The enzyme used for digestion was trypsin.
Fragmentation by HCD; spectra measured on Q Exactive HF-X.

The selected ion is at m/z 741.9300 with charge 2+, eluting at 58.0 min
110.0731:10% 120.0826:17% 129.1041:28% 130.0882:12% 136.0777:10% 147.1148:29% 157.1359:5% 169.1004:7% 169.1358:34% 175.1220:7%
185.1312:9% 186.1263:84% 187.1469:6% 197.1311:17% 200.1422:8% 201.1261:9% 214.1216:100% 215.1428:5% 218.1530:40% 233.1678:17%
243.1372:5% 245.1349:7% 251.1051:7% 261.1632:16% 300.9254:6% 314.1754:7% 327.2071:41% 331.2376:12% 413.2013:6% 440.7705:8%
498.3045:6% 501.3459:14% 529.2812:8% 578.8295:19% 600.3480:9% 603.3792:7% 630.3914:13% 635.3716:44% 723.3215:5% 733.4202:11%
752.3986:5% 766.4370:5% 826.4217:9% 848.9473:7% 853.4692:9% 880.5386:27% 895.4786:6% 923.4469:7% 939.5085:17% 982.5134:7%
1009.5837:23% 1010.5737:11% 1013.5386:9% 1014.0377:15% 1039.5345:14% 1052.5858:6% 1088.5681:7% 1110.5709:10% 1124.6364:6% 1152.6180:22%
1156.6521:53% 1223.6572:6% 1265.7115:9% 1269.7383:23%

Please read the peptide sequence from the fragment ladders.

The 2+ precursor at m/z 741.9300 corresponds to a neutral mass of 1481.845 Da.

With water plus a proton (19.018) as the starting point, the y ladder from the C-terminus reads:
y1 147.1148: +128.0970 = K
y2 218.1530: +71.0382 = A
y3 331.2376: +113.0846 = L/I
y5 501.3459: +170.1083 = tentatively A + V, or G + L/I, order unknown
y6 630.3914: +129.0455 = E
y8 880.5386: +250.1472 = tentatively H + L/I, order unknown
y9 1009.5837: +129.0451 = E
y10 1156.6521: +147.0684 = F
y11 1269.7383: +113.0862 = L/I
Step from the final y ion to the whole peptide (MH+): 213.11 = tentatively G + R, or N + V, order unknown

b ladder from the N-terminus, baseline proton = 1.007:
b2 214.1216: +213.1143 = tentatively G + R, or N + V, order unknown
b3 327.2071: +113.0855 = L/I
b(n) 853.4692: +526.2621 = a gap that this step does not resolve
b(n) 982.5134: +129.0442 = E
b(n) 1039.5345: +57.0211 = G
b(n) 1152.6180: +113.0835 = L/I
b(n) 1265.7115: +113.0935 = L/I
Gap between the last b ion and the whole peptide (MH+, less water): 199.13 = tentatively A + K, order unknown

So far the sequence reads {213.1143}LFE{250.1472}EGLLAK, with masses in place of the unread parts. Leu and Ile weigh the same, so both are written L.

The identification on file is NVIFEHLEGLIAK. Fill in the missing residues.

213.1143: NV, 213.111 by calculation
250.1472: HL, 250.143 by calculation
Calculated mass 1481.824 Da; observed 1481.845 Da.

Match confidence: 0.99
Fragment assignments: y(1)+ (147.11), y(2)+ (218.15), y(3)+ (331.24), y(5)+ (501.35), y(6)+ (630.39), y(8)+ (880.54), y(8)++ (440.77), y(9)+ (1009.58), y(10)+ (1156.65), y(10)++ (578.83), y(11)+ (1269.74), y(11)++ (635.37), b(2)+ (214.12), b(3)+ (327.21), b(7)+ (853.47), b(8)+ (982.51), b(9)+ (1039.53), b(10)+ (1152.62), b(11)+ (1265.71), y(1)-H2O+ (129.10), y(1)-NH3+ (130.09), y(2)-H2O+ (200.14), y(2)-NH3+ (201.13), a(2)+ (186.13), p-NH3++ (733.42), internal-IA-CO (157.14), internal-IA (185.13), internal-LE-CO (215.14), internal-IF-CO (233.17), internal-LE (243.14), internal-IF (261.16), Imm-H (110.07), Imm-F (120.08)